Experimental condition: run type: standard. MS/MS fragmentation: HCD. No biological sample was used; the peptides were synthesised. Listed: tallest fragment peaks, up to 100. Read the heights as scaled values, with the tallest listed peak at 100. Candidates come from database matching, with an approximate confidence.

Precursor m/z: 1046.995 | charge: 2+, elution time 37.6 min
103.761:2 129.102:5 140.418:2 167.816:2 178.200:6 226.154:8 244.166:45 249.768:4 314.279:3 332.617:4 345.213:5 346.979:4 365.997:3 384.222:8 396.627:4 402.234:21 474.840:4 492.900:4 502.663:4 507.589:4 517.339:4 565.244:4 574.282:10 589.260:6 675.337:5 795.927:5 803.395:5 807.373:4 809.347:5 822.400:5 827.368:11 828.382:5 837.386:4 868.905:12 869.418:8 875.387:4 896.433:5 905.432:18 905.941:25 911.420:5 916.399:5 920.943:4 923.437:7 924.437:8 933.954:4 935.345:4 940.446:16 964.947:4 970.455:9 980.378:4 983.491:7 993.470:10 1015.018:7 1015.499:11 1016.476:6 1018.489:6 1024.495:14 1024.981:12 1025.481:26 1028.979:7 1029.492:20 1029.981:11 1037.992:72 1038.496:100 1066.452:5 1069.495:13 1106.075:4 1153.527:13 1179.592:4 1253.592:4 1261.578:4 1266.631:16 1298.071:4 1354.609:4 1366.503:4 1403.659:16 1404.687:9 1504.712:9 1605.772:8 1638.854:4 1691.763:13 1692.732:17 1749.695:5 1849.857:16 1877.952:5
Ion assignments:
y2: 244.166
y3: 345.213
y4: 402.234
y6: 574.282
y7: 675.337
y8: 822.400
y9: 923.437
y10: 1024.495
y11: 1153.527
y12: 1266.631
y13: 1403.659
y14: 1504.712
y15: 1605.772
y15++: 803.395
y17++: 905.432
y19++: 1018.489
b6: 589.260
b8: 827.368
b9: 940.446
b10: 1069.495
b16: 1691.763
b18: 1849.857
y1-H2O: 129.102
y2-H2O: 226.154
y4-H2O: 384.222
y17-H2O++: 896.433
b8-H2O: 809.347
b12-H2O: 1253.592
b16-H2O++: 837.386
b18-H2O++: 916.399
b19-H2O++: 964.947
precursor-H2O++: 1037.992
precursor-NH3++: 1038.496
y17++ 13C: 905.941
y9 13C: 924.437
First choice: GPEGFTTHLETTFTGDGTPK (prob. 99%)
Mods: none
Chemical formula: C92H137N23O33
Calculated mass: 2091.9749 Da
Matched intensity: 64%
Bonds covered: 15 of 19
Order taken from the database: P2-E3, G4-F5, G15-D16, P19-K20